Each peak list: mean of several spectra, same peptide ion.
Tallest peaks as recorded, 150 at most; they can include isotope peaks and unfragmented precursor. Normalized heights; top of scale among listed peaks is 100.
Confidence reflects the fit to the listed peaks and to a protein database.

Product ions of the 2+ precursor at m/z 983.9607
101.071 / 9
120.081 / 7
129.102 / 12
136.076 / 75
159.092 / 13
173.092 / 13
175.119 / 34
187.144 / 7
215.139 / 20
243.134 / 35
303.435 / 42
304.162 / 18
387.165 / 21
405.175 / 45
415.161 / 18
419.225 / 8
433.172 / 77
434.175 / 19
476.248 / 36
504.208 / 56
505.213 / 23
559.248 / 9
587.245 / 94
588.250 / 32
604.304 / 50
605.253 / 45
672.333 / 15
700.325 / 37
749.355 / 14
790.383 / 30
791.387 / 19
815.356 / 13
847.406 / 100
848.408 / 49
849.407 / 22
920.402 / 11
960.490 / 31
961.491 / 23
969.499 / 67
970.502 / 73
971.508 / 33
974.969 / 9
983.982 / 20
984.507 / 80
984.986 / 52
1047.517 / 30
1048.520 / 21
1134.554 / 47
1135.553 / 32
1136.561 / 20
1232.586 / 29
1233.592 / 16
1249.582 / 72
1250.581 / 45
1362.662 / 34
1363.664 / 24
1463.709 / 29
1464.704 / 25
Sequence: Q(-17.03)GTYATLDSSLGWQATER 99%
Modified residues: cyclisation to pyroglutamate on Q1
Molecular formula: C85H127N23O31
Calculated mass: 1965.9068 Da
Bond coverage: 13 of 17
Order not shown by the fragments: Q1-Y4, A15-T16
Peak identities: 101.071 = immonium Q | 136.076 = immonium Y | 159.092 = immonium W | 173.092 = internal AT | 175.119 = y1 | 187.144 = internal TL-CO | 215.139 = internal TL | 304.162 = y2 | 405.175 = a4 | 415.161 = b4-H2O | 433.172 = b4 | 434.175 = b4 13C | 476.248 = y4 | 504.208 = b5 | 505.213 = b5 13C | 587.245 = b6-H2O | 588.250 = b6-H2O 13C | 604.304 = y5 | 605.253 = b6 | 700.325 = b7-H2O | 790.383 = y6 | 791.387 = y6 13C | 815.356 = b8-H2O | 847.406 = y7 | 848.408 = y7 13C | 849.407 = y7 13C2 | 920.402 = b9 | 960.490 = y8 | 961.491 = y8 13C | 1047.517 = y9 | 1048.520 = y9 13C | 1134.554 = y10 | 1135.553 = y10 13C | 1136.561 = y10 13C2 | 1249.582 = y11 | 1250.581 = y11 13C | 1362.662 = y12 | 1363.664 = y12 13C | 1463.709 = y13 | 1464.704 = y13 13C

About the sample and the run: Organism of origin: Escherichia coli. Fragmentation mode: HCD.